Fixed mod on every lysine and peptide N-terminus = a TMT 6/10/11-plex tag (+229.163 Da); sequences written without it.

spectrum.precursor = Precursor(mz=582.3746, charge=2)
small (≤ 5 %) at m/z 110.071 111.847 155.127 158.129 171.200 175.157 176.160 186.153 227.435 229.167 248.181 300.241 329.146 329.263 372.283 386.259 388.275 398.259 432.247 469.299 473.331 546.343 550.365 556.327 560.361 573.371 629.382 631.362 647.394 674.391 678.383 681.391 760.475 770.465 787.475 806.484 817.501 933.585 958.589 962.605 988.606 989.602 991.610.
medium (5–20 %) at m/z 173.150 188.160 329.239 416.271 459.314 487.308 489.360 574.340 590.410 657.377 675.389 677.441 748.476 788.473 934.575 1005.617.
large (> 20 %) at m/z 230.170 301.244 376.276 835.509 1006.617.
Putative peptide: VSASTLK 99%
Modifications: only the fixed ones; Error: +1.7 ppm; Matched intensity: 73%; Backbone bonds with an ion: 6 of 6; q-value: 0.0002; Neutral mass: 1162.735 Da; Order not shown by the fragments: none
Peak identities: tag ion (230.170), a1 (301.244), b1 (329.239), y1 (376.276), a2 (388.275), b2-H2O (398.259), b2 (416.271), a3 (459.314), b3-H2O (469.299), b3 (487.308), y2 (489.360), a4 (546.343), b4-H2O (556.327), precursor-H2O++ (573.371), b4 (574.340), y3 (590.410), a5 (647.394), b5-H2O (657.377), b5 (675.389), y4 (677.441), y5 (748.476), a6 (760.475), b6-H2O (770.465), b6 (788.473), y6-H2O (817.501), y6 (835.509)

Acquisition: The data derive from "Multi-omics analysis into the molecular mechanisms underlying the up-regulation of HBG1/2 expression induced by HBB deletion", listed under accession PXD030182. The sample derives from Homo sapiens. The digest was prepared with trypsin. The spectra come from LTQ Orbitrap, and fragmentation was by HCD.